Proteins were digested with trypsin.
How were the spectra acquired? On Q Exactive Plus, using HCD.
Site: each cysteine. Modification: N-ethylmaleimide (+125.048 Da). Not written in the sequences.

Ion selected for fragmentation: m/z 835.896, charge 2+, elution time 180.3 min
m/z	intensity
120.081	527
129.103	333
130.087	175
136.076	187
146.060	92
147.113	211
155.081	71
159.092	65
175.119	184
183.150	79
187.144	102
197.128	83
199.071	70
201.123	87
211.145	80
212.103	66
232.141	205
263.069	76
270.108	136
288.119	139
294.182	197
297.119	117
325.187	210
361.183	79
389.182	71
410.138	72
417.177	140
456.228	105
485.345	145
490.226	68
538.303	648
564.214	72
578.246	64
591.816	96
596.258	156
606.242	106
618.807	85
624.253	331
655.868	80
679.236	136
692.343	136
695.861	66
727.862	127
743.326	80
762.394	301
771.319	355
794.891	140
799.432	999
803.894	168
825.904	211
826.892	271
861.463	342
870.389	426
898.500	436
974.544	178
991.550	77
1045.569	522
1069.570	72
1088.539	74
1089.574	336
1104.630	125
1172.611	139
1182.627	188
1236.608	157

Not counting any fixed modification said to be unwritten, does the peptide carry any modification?
Yes (oxidation on M5).

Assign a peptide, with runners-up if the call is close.
1) ESAFM(ox)DIVSHPFFK (firm)

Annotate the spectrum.
120.081 imm(F), 129.103 y1-H2O, 130.087 y1-NH3, 147.113 y1, 199.071 b2-H2O, 270.108 b3-H2O, 288.119 b3, 294.182 y2, 410.138 internal-FM(ox)D, 417.177 b4-H2O, 538.303 y4, 564.214 b5-H2O, 618.807 y10++, 679.236 b6-H2O, 692.343 y11++, 695.861 y12-CH4SO++, 727.862 y12++, 762.394 y6, 803.894 parent-CH4SO++, 826.892 parent-H2O++, 861.463 y7, 974.544 y8, 1089.574 y9, 1172.611 y10-CH4SO, 1236.608 y10

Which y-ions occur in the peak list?
y1, y2, y4, y6, y7, y8, y9, y10, y11 and y12.

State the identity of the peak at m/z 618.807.
The signal at m/z 618.807 corresponds to y10++, namely the last 10 residues (MDIVSHPFFK), charge 2+.